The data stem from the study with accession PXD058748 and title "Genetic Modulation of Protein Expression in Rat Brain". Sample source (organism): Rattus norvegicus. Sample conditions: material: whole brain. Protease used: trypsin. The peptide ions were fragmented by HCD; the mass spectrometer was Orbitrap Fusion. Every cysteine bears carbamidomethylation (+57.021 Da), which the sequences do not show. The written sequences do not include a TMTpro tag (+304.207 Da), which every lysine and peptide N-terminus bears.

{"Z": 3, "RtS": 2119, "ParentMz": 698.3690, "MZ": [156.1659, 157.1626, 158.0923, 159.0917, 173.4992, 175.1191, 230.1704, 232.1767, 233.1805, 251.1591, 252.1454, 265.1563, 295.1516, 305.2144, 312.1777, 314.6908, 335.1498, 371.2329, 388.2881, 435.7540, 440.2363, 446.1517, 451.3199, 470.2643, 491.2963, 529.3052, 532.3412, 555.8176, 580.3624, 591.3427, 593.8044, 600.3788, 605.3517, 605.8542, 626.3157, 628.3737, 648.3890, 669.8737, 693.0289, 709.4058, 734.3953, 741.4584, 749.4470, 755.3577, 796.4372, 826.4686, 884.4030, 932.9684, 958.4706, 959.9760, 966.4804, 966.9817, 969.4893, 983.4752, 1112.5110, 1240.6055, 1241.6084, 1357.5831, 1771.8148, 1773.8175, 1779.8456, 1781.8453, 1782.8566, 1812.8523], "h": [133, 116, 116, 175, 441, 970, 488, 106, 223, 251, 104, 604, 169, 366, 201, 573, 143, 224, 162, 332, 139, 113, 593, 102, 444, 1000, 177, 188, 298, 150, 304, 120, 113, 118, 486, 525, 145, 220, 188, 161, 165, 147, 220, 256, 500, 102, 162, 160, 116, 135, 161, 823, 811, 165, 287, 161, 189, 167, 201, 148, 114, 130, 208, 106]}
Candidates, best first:
  KEDEVEEWQHR (99%)
Theoretical neutral mass: 2092.0835 Da
Explained intensity: 28%
Order not shown by the fragments: K1-D3
Labelled peaks:
| m/z | ion |
|---|---|
| 158.0923 | y(1)-NH3 |
| 159.0917 | imm W |
| 175.1191 | y(1) |
| 295.1516 | y(2)-NH3 |
| 305.2144 | tag ion |
| 312.1777 | y(2) |
| 440.2363 | y(3) |
| 491.2963 | b(3) 2+ |
| 555.8176 | b(4) 2+ |
| 605.3517 | b(5) 2+ |
| 605.8542 | b(5) 2+ 13C |
| 626.3157 | y(4) |
| 669.8737 | b(6) 2+ |
| 734.3953 | b(7) 2+ |
| 755.3577 | y(5) |
| 884.4030 | y(6) |
| 983.4752 | y(7) |
| 1112.5110 | y(8) |